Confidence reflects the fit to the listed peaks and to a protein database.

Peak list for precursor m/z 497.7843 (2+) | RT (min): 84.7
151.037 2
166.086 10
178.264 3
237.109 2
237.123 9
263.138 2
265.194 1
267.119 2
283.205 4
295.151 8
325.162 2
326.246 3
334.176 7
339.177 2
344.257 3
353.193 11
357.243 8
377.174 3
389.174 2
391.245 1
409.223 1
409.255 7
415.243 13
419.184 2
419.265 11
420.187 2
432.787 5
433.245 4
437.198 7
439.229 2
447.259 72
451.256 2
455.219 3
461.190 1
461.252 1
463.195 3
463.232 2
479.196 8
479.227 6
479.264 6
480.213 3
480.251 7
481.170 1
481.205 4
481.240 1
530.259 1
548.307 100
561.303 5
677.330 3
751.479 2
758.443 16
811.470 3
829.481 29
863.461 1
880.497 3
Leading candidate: VYALPTIAF
Confidence: 0.99
Molecular formula: C50H75N9O12
Explained intensity: 63%
Bond coverage: 6 of 8
Protein's organism: Homo sapiens
Neutral mass: 993.554 Da
Stretches of unproven order: V1-Y2, T6-I7
Identified fragments:
166.086 → y1
237.123 → y2
263.138 → b2
334.176 → b3
419.265 → a4
433.245 → y4-H2O
447.259 → b4
451.256 → y4
548.307 → y5
758.443 → b7
811.470 → b8-H2O
829.481 → b8

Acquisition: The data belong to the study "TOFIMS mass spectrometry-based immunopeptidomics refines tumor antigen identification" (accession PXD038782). The sample derives from Homo sapiens. The experiment did not involve protease digestion of the sample. Method used for fragmentation: CID.